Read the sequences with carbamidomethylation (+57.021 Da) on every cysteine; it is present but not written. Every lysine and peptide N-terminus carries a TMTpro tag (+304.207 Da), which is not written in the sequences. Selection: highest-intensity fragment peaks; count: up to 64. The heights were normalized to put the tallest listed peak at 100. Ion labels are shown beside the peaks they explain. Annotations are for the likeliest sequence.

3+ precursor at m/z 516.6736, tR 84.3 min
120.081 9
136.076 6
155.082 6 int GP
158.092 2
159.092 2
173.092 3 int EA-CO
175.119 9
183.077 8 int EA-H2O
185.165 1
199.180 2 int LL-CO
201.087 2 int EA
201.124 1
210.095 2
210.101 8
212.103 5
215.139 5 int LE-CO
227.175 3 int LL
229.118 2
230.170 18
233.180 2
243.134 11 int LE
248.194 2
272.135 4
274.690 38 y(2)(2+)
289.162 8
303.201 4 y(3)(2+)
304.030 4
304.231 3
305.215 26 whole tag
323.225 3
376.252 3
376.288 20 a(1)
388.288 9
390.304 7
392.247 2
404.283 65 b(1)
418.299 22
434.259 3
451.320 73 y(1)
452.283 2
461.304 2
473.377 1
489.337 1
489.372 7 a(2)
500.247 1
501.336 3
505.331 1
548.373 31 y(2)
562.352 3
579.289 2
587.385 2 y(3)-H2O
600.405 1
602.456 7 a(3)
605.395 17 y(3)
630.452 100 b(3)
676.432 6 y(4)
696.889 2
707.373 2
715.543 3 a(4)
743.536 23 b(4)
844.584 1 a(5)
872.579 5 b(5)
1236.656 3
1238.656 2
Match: VLLLEAGPK, very high, 99%
Calculated monoisotopic mass: 1546.9944 Da; Share of listed intensity explained: 74%; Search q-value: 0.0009

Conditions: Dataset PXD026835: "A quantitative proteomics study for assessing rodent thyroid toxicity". Source species: Rattus norvegicus. Recorded for this sample: strain: Wistar (RjHan:WI), male; material: liver; fraction: 1. Enzymatic digestion was performed using trypsin. For these measurements the instrument was Q Exactive HF and fragmentation was done by HCD.